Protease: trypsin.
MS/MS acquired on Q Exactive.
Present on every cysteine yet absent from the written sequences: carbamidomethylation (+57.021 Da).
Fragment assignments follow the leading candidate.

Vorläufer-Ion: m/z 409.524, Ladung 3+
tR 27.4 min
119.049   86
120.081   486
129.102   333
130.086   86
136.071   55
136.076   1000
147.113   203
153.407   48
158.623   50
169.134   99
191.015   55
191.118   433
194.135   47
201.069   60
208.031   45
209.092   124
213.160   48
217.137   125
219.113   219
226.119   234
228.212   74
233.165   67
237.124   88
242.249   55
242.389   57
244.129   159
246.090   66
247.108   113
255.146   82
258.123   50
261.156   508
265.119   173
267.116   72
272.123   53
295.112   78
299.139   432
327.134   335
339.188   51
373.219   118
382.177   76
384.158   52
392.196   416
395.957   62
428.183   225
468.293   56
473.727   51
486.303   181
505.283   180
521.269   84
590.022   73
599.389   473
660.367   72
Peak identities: {"y1+": 147.113, "y2+": 261.156, "y3+": 392.196, "y4+": 505.283, "b2+": 327.134, "b3+": 428.183, "y1-H2O+": 129.102, "y1-NH3+": 130.086, "y2-NH3+": 244.129, "a2+": 299.139, "internal-YT-CO": 237.124, "internal-MN": 246.090, "internal-YT-H2O": 247.108, "internal-YT": 265.119, "internal-YM-CO": 267.116, "internal-YM": 295.112, "imm(Y)": 136.076}
Peptide call: YYTYMIMNK
How sure: confident
Mods: none | Molecular formula: C57H83N11O15S2 | Calculated monoisotopic mass: 1225.5512 Da | Explained intensity: 53% | Cleavages seen: 6 of 8 | Taxon: Bos taurus | Observed mass: 1225.550 Da | Order not shown by the fragments: Y4-M5